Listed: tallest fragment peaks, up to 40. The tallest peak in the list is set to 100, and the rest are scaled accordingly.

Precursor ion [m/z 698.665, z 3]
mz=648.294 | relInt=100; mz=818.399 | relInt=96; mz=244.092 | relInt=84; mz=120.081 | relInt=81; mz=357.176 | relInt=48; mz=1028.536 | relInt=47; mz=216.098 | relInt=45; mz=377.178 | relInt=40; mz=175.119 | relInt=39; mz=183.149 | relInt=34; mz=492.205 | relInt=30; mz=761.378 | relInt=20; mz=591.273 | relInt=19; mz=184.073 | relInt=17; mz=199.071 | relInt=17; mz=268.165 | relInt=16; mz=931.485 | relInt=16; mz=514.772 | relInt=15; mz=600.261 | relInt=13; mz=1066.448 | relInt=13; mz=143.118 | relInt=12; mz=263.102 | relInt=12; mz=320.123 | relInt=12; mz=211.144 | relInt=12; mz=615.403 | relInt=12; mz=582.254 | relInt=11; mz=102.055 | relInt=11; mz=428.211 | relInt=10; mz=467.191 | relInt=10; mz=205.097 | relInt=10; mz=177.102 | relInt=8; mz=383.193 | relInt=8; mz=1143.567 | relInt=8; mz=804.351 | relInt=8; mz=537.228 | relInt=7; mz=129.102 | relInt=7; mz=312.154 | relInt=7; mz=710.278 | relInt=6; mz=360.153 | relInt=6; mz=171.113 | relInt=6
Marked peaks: 175.119 [y1+ +R], 377.178 [y3+ +SD], 492.205 [y4+ +D], 591.273 [y5+ +V], 648.294 [y6+ +G], 761.378 [y7+ +L], 818.399 [y8+ +G], 931.485 [y9+ +L], 1028.536 [y10+ +P], 514.772 [y10++], 1143.567 [y11+ +D], 244.092 [b2+ +[Carbamidomethyl]-GE], 357.176 [b3+ +L], 428.211 [b4+ +A], 600.261 [b6+ +GD], 804.351 [b8+ +FG], 1066.448 [b10+ +FD], 360.153 [y3-NH3+], 582.254 [b6-H2O+], 216.098 [a2+], 143.118 [internal LG-CO], 171.113 [internal LG], 177.102 [internal FG-CO], 183.149 [internal PL-CO], 205.097 [internal FG], 211.144 [internal PL], 263.102 [internal DF], 268.165 [internal PLG], 320.123 [internal GDF], 383.193 [internal DPLG], 467.191 [internal DFGF], 102.055 [immonium E], 120.081 [immonium F]
Top candidate: [Carbamidomethyl]-GELAGDFGFDPLGLGVDSDR (confidence 0.70)
Neutral mass: 2092.973 Da

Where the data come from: Sampled organism(s): Chlorella vulgaris. Recorded for this sample: material: whole cells; treatment: spark discharge; extract: pellet; time: directly processed. The proteins had been digested by trypsin. The fragmentation method was HCD, and the measurements were made on Q Exactive.